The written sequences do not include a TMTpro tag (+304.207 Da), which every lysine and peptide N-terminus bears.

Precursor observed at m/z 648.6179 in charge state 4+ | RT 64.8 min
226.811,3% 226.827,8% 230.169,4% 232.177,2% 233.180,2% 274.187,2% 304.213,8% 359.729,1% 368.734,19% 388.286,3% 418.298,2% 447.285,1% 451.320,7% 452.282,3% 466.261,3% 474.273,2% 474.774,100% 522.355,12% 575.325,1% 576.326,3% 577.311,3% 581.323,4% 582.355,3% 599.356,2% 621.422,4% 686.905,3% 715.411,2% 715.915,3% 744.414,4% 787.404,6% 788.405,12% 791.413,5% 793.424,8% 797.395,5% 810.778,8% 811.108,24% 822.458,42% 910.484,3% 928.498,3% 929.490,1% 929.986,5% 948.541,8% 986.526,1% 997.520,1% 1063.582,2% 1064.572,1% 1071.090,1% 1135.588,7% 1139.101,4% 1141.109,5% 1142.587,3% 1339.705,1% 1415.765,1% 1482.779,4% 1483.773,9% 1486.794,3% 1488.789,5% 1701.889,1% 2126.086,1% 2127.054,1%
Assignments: y2 2+ 304.21, y3 2+ 368.73, y5 948.54, y5 2+ 474.77, b1 452.28, b2 581.32, b4 797.40, b5 910.48, b6 997.52, b7 2+ 715.41, b9 2+ 822.46, b11 2+ 928.50, y3-H2O 2+ 359.73, y5-NH3 2+ 466.26, b7 2+ 13C 715.92
Candidates:
  FESELSKVDPDEKR: high, 99%
Theoretical neutral mass: 2590.4424 Da
Precursor error: +0.0 ppm
Share of listed intensity explained: 52%
Protein: Uncharacterized protein (Bd2680, Q6MJT8)
Taxon: Bdellovibrio bacteriovorus
Stretches of unproven order: S3-E4, V8-D9, P10-D11, K13-R14

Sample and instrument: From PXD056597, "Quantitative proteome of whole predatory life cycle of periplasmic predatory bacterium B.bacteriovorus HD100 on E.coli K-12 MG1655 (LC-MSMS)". The sample material stems from Bdellovibrio bacteriovorus HD100. Experimental condition: strain: HD100 and K-12 MG1655; material: cell pellet; genotype: wild type; medium: Ca/HEPES buffer. Digestion was done with trypsin. Run on Orbitrap Fusion Lumos.